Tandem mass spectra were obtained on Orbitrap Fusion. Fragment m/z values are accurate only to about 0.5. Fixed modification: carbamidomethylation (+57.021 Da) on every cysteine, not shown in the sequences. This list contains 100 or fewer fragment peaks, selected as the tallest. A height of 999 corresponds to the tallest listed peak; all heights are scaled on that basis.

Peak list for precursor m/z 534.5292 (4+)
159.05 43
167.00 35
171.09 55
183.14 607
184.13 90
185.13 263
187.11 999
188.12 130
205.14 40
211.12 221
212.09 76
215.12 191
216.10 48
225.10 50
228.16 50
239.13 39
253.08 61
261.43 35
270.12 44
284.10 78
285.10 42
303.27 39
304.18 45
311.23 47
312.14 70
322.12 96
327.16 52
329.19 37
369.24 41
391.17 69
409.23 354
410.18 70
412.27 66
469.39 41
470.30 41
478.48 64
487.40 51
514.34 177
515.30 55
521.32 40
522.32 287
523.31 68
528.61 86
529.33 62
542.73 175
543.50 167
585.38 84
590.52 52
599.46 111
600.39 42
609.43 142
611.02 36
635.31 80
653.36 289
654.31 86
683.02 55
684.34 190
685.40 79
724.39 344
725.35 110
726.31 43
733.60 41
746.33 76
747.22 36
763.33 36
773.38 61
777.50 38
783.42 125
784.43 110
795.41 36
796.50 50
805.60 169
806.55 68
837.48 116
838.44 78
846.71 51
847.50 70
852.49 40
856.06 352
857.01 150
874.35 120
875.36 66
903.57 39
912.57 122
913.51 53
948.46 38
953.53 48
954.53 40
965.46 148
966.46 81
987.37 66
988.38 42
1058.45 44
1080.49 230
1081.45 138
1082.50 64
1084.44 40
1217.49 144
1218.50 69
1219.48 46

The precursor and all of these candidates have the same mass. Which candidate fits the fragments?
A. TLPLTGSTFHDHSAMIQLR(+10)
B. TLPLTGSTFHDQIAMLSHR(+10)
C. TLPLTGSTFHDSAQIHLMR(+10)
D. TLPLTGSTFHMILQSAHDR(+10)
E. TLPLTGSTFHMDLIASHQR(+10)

It's B: TLPLTGSTFHDQIAMLSHR(+10).

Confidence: firm
What each peak is: a2 at 187.11; y3 at 409.23; y15^2 at 856.06; y6 at 724.39; y5 at 653.36; y4 at 522.32; y1 at 185.13; y9 at 1080.49; b2 at 215.12; y14^2 at 805.60; y8 at 965.46; y10 at 1217.49; y10^2 at 609.43; y9 isotope at 1081.45; y16^2 at 912.57; y7 at 837.48; y6 isotope at 725.35; y2 at 322.12; y5 isotope at 654.31; b10^2 at 528.61; y8 isotope at 966.46; y7 isotope at 838.44; b3 at 312.14; y3 isotope at 410.18; y3-18 at 391.17; y10 isotope at 1218.50; y4 isotope at 523.31; y11^2 at 683.02; y2-18 at 304.18; y8-17 at 948.46